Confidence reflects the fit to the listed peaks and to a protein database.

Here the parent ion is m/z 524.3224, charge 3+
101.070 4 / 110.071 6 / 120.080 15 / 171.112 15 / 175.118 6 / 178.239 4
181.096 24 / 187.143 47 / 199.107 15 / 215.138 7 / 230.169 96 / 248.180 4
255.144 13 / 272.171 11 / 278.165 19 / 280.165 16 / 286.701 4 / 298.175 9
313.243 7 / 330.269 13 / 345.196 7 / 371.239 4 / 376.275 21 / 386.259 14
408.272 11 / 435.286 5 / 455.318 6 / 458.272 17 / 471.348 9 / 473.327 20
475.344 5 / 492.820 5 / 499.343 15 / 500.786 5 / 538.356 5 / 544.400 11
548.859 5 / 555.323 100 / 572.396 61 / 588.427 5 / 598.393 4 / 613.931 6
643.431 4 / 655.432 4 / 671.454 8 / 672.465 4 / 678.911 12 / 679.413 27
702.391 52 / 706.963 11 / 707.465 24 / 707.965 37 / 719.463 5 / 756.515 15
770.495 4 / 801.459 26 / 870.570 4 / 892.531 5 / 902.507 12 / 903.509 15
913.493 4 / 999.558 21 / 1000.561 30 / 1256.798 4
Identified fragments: 120.080 -> Imm-F; 171.112 -> internal PT-CO; 175.118 -> y(1); 181.096 -> internal PT-H2O; 187.143 -> a(2); 199.107 -> internal PT; 215.138 -> b(2); 230.169 -> intact tag; 255.144 -> y(2)-NH3; 272.171 -> y(2); 278.165 -> y(5)^2; 280.165 -> internal PTV-H2O; 286.701 -> b(3)^2; 298.175 -> internal PTV; 371.239 -> y(3); 435.286 -> b(6)^2; 455.318 -> internal K(+229.16)P; 458.272 -> y(4); 471.348 -> internal LK(+229.16); 544.400 -> a(3); 555.323 -> y(5); 572.396 -> b(3); 655.432 -> internal K(+229.16)PTV; 678.911 -> y(10)^2; 702.391 -> y(6); 770.495 -> b(5); 801.459 -> y(7); 902.507 -> y(8); 999.558 -> y(9)
Leading candidate: TLK(+229.16)PTVFPSVPR
Reliability: 0.99
PTMs: a TMT 6/10/11-plex tag on K3
Precursor error: +0.5 ppm
Bond coverage: 10 of 11
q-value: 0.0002
Organism: Felis catus
Measured neutral mass: 1569.945 Da

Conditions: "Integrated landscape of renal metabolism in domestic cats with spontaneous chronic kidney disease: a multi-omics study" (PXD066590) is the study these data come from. The specimen is from Felis catus. The sample: material: kidney cortex. The digesting enzyme was trypsin. Instrument for these spectra: Orbitrap Fusion Lumos.